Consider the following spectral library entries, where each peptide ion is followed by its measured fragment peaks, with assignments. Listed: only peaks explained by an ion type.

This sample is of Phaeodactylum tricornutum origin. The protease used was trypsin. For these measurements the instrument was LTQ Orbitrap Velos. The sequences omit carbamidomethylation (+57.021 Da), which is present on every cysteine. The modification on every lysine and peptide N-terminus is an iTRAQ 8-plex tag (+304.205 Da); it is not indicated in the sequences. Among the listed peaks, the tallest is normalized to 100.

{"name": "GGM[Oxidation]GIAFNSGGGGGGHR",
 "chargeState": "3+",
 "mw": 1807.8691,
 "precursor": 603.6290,
 "ions": [[175.119,32,"y_1"],[262.119,17,"y_6-NH3^2"],[305.210,13,"tag ion"],[419.252,20,"b_2"],[559.311,16,"b_4-CH4SO"],[566.286,25,"b_3"],[597.284,36,"y_7"],[623.308,100,"b_4"],[654.306,79,"y_8"],[672.396,18,"b_5-CH4SO"],[708.397,18,"a_5"],[736.393,56,"b_5"],[741.337,80,"y_9"],[743.432,24,"b_6-CH4SO"],[807.430,81,"b_6"],[838.355,23,"y_10-NH3"],[855.381,65,"y_10"],[985.423,17,"y_11-NH3"],[1002.448,32,"y_11"],[1056.461,19,"y_12-NH3"],[1073.489,33,"y_12"]]}
Estimated confidence: confident

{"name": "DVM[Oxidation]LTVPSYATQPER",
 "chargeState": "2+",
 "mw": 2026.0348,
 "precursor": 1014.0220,
 "ions": [[175.119,24,"y_1"],[227.102,6,"int(PE)"],[384.187,22,"y_3-NH3"],[401.214,12,"y_3"],[420.236,100,"b_1"],[491.311,18,"a_2"],[519.305,26,"b_2"],[529.271,5,"y_4"],[602.343,19,"b_3-CH4SO"],[648.299,6,"int(PSYATQ)"],[666.339,10,"b_3"],[701.361,5,"y_6"],[715.426,7,"b_4-CH4SO"],[816.472,8,"b_5-CH4SO"],[979.536,4,"b_6"],[982.018,6,"precursor-CH4SO^2"],[1031.483,6,"y_9-NH3"],[1048.506,44,"y_9"],[1147.573,15,"y_10"],[1248.620,18,"y_11"],[1361.706,12,"y_12"],[1444.740,15,"y_13-CH4SO"],[1543.813,15,"y_14-CH4SO"]]}
Estimated confidence: confident

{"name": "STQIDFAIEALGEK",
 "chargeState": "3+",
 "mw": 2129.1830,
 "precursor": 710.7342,
 "ions": [[102.055,7,"Imm-E"],[157.133,8,"int(AI-CO)"],[185.129,5,"int(AI)"],[229.119,5,"int(ID)"],[243.134,16,"int(IE)"],[305.210,9,"tag ion"],[314.171,13,"int(AIE)"],[334.140,5,"int(DFA)"],[392.242,5,"b_1"],[451.316,39,"y_1"],[580.357,20,"y_2"],[621.349,19,"b_3"],[637.379,93,"y_3"],[734.432,12,"b_4"],[750.464,27,"y_4"],[821.501,19,"y_5"],[849.460,62,"b_5"],[950.543,16,"y_6"],[996.528,31,"b_6"],[1067.565,100,"b_7"],[1180.648,12,"b_8"],[1309.690,8,"b_9"],[1380.728,8,"b_10"]]}
Estimated confidence: confident